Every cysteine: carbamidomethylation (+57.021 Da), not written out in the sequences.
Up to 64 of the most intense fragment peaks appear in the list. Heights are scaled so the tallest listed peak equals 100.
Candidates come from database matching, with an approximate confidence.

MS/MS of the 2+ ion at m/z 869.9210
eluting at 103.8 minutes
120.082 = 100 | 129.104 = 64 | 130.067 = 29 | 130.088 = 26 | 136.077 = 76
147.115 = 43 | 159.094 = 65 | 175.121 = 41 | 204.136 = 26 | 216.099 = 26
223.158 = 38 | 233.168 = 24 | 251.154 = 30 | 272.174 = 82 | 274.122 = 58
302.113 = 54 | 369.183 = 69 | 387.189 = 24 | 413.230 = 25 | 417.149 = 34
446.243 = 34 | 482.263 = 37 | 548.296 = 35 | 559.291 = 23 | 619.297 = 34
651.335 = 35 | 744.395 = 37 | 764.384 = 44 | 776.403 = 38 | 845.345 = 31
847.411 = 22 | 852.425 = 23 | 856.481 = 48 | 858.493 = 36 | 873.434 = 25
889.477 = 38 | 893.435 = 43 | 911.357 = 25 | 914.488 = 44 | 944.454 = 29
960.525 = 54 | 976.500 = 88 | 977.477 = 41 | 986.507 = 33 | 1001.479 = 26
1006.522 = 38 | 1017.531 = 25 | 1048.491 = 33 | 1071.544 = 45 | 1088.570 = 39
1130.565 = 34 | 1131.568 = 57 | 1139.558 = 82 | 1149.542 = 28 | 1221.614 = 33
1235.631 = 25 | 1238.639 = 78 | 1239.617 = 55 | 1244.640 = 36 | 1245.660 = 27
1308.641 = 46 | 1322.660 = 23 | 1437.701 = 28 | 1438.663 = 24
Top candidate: DWDSFQAILDHTYK
Match confidence: 0.99
Mods: none | Theoretical neutral mass: 1737.7999 Da | Mass error: +15.9 ppm | Matched intensity: 30% | Backbone bonds with an ion: 8 of 13 | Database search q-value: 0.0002 | Protein: Actin-like protein 6A (ACTL6A, O96019)
Assigned peaks: 147.115 (y1), 776.403 (y6), 889.477 (y7), 960.525 (y8), 1088.570 (y9), 1235.631 (y10), 1322.660 (y11), 1437.701 (y12), 302.113 (b2), 129.104 (y1-H2O), 130.088 (y1-NH3), 1071.544 (y9-NH3), 274.122 (a2), 120.082 (Imm-F), 136.077 (Imm-Y), 159.094 (Imm-W)

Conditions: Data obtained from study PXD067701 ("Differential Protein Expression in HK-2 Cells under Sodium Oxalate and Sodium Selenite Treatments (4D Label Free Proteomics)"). The origin of the sample is Homo sapiens. The sample: strain: HK-2; material: cells; treatment: sodium oxalate. The peptides come from proteins digested with trypsin. The spectra come from Q Exactive, and fragmentation was by HCD.